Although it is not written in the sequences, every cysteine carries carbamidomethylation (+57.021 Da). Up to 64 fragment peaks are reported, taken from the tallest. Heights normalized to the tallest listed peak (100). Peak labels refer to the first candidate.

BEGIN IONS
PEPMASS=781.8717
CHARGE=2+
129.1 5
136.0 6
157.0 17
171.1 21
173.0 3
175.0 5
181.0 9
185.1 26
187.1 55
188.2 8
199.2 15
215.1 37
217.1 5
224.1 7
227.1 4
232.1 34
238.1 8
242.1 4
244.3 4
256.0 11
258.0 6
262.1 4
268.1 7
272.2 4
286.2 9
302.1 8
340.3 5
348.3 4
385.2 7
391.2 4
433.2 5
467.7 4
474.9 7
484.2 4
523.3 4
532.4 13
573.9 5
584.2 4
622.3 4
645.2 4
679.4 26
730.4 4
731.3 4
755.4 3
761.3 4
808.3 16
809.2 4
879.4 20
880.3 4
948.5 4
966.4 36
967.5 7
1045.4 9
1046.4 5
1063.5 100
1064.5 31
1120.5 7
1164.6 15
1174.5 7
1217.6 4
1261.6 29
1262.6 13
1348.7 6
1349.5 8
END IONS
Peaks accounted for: 175.0 -> y1 +R, 232.1 -> y2 +G, 622.3 -> y5 +FQD, 679.4 -> y6 +G, 808.3 -> y7 +E, 879.4 -> y8 +A, 966.4 -> y9 +S, 1063.5 -> y10 +P, 532.4 -> y10^2, 1164.6 -> y11 +T, 1261.6 -> y12 +P, 1348.7 -> y13 +S, 215.1 -> b2 +TL, 302.1 -> b3 +S, 755.4 -> b8, 157.0 -> y1-H2O, 948.5 -> y9-H2O, 1045.4 -> y10-H2O, 187.1 -> a2, 809.2 -> y7 isotope, 880.3 -> y8 isotope, 967.5 -> y9 isotope, 1064.5 -> y10 isotope, 1262.6 -> y12 isotope
Best match: TLSPTPSAEGFQDGR - high
Mods: none | Precursor mass error: -5.4 ppm | Share of listed intensity explained: 65% | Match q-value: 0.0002 | From protein: Actin-binding LIM protein 1 (Ablim1, A0A8I5Y6A1) | Residues: 500-514 | Organism: Rattus norvegicus | Measured neutral mass: 1561.729 Da | Residues the ladder does not order: T1-L2, F11-D13

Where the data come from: The material is from Rattus norvegicus. The sample: material: cortical neuron lysate; time: 7 days in vitro; extract: GST-14-3-3 epsilon pull-down. The peptides result from digestion with trypsin. Acquisition instrument: Orbitrap Fusion. Low-resolution MS/MS; allow 0.5 m/z on fragment masses.